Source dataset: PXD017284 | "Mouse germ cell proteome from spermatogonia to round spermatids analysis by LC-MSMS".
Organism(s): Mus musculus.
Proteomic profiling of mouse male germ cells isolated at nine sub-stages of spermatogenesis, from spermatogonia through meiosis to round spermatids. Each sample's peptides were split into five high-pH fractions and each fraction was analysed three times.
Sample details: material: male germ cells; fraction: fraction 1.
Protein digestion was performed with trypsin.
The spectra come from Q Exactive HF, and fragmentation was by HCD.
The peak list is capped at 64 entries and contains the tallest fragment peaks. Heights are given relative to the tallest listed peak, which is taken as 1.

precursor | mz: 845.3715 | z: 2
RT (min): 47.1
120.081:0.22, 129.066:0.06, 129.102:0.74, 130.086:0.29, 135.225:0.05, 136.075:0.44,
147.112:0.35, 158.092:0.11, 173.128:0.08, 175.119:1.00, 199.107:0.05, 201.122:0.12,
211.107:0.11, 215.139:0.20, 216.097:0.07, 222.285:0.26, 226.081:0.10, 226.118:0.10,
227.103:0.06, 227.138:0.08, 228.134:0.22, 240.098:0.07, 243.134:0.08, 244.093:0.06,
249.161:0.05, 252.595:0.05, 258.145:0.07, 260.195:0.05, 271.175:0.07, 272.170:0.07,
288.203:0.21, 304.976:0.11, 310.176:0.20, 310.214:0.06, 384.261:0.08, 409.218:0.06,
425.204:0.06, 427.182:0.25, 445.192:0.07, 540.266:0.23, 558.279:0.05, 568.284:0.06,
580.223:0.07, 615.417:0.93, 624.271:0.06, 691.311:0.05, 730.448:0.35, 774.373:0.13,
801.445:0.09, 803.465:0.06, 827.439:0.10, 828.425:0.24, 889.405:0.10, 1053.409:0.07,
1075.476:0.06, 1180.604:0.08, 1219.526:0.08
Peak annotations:
147.112 y1 +K
310.176 y2 +Y
425.204 y3 +D
774.373 y6 +SYV
889.405 y7 +N[+0.9840]
445.192 y7(2+)
1075.476 y8 +W
1219.526 y10 +GS
228.134 b2 +VQ
129.102 y1-H2O
130.086 y1-NH3
211.107 b2-NH3
136.075 Y immonium
Peptide: VQNEGSWN[+0.9840]SYVDYK
Confidence: 98%
Modified residues: deamidation on N8
Error: -2.0 ppm
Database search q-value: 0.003
Protein: Sorting nexin-11 (Snx11, Q91WL6)
Location: 26-39
Species: Mus musculus
Measured neutral mass: 1688.728 Da
Stretches of unproven order: V1-Q2, N3-E4, G5-S6, S9-V11